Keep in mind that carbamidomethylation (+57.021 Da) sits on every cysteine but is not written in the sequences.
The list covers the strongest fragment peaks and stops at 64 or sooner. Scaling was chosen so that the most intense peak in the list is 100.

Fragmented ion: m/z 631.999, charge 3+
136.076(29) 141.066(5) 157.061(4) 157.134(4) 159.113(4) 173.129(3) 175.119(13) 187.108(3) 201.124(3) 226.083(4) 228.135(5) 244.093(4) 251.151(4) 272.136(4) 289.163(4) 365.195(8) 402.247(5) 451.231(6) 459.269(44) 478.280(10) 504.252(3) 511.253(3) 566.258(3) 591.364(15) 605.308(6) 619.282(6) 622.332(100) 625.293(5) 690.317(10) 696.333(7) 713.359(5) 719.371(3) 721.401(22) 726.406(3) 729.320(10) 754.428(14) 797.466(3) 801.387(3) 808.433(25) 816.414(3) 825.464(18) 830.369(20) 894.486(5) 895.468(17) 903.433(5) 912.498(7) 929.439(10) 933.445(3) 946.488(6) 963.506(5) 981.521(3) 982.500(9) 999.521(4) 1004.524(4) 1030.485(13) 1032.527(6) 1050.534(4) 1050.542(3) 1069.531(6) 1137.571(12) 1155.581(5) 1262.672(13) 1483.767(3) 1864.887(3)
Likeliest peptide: VQHLLYASSSSVYGLNR - firm
Monoisotopic mass: 1892.9745 Da; Bond coverage: 15 of 16; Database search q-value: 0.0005; Order taken from the database: V1-Q2
Ions assigned: 136.08 (imm(Y)); 159.11 (int(SV-CO)); 175.12 (y1); 187.11 (int(SV)); 228.14 (b2); 251.15 (int(HL)); 272.14 (y2-NH3); 289.16 (y2); 365.20 (b3); 402.25 (y3); 459.27 (y4); 478.28 (b4); 591.36 (b5); 605.31 (y5-NH3); 622.33 (y5); 721.40 (y6); 754.43 (b6); 797.47 (a7); 808.43 (y7); 825.46 (b7); 894.49 (b8-H2O); 895.47 (y8); 912.50 (b8); 981.52 (b9-H2O); 982.50 (y9); 999.52 (b9); 1069.53 (y10); 1155.58 (b11-H2O)

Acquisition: The sample originates from Enterobacter cloacae. Conditions of this sample: strain: ATCC 23355; material: cell lysate; extract: streptavidin enrichment of click-labelled proteins. Protease for the digest: trypsin. Data were collected on Q Exactive Plus. The software merged each recognised isotope cluster into one peak at charge 1.